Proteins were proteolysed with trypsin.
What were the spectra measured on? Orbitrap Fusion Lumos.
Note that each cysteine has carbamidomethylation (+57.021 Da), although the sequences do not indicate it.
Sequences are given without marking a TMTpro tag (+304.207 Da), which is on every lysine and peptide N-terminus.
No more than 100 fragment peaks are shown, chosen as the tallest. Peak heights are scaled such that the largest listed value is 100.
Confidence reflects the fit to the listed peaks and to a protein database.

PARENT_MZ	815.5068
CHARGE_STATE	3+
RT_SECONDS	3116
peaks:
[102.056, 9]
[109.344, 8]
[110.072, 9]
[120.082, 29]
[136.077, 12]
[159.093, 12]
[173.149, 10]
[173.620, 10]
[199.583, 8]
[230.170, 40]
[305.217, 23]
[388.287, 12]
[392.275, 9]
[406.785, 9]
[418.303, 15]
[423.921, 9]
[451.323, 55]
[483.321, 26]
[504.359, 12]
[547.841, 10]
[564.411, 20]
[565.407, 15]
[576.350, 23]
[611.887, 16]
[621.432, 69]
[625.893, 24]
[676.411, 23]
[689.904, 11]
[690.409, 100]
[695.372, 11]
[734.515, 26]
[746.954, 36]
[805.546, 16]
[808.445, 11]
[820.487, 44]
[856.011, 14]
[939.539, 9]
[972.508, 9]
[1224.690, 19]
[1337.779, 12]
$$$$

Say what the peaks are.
[(451.32, "y1"), (564.41, "y2"), (621.43, "y3"), (734.52, "y4"), (805.55, "y5"), (676.41, "y13(3+)"), (418.30, "b1"), (483.32, "b3(2+)"), (547.84, "b4(2+)"), (576.35, "b5(2+)"), (625.89, "b6(2+)"), (690.41, "b7(2+)"), (746.95, "b8(2+)"), (820.49, "b9(2+)"), (856.01, "b10(2+)"), (102.06, "Imm-E"), (120.08, "Imm-F"), (305.22, "cleaved tag")]

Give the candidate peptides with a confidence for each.
LKDEGVELFAIGIK, near certain, 99%